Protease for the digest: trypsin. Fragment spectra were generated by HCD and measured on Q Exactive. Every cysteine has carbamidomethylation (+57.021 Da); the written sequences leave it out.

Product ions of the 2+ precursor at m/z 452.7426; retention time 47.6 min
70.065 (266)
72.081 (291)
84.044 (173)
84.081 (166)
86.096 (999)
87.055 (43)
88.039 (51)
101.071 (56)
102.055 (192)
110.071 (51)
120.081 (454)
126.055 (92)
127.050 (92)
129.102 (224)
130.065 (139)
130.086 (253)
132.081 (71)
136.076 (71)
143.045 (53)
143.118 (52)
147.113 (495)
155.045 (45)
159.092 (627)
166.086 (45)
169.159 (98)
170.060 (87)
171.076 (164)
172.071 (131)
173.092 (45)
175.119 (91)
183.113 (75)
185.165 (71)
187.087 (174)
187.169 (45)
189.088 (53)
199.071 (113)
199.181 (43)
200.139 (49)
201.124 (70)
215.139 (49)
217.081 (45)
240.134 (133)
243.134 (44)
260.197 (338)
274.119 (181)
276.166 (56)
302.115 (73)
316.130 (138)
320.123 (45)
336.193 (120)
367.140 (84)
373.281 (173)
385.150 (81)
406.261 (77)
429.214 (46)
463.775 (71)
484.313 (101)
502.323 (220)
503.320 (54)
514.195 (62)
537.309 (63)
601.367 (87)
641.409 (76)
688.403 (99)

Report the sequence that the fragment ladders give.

Neutral mass 903.471 Da (precursor m/z 452.7426, 2+).

y series, C-terminal end first, starting from the mass of water plus a proton (19.018):
y1 147.113: +128.095 = K
y2 260.197: +113.084 = L/I
y3 373.281: +113.084 = L/I
y4 502.323: +129.042 = E
y5 688.403: +186.080 = W
Remainder from the last y ion to MH+: 216.07 = a mass that would fit D + T, or E + S

These singly charged ions give only part of the sequence: <gap 216.07>WELLK. Any L could be I.

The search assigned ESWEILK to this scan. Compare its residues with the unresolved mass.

- ES: calculated 216.075, observed 216.07
Peptide mass: 903.470 Da (calculated).

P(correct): 0.98
Assigned peaks:
147.11 → y1
260.20 → y2
373.28 → y3
502.32 → y4
688.40 → y5
217.08 → b2
129.10 → y1-H2O
130.09 → y1-NH3
484.31 → y4-H2O
336.19 → y5-NH3^2
199.07 → b2-H2O
385.15 → b3-H2O
514.20 → b4-H2O
102.06 → a1
189.09 → a2
215.14 → internal-EI-CO
243.13 → internal-EI
274.12 → internal-SW
316.13 → internal-WE
429.21 → internal-WEI
84.04 → imm E-H2O
84.08 → imm K-NH3
86.10 → imm L/I
159.09 → imm W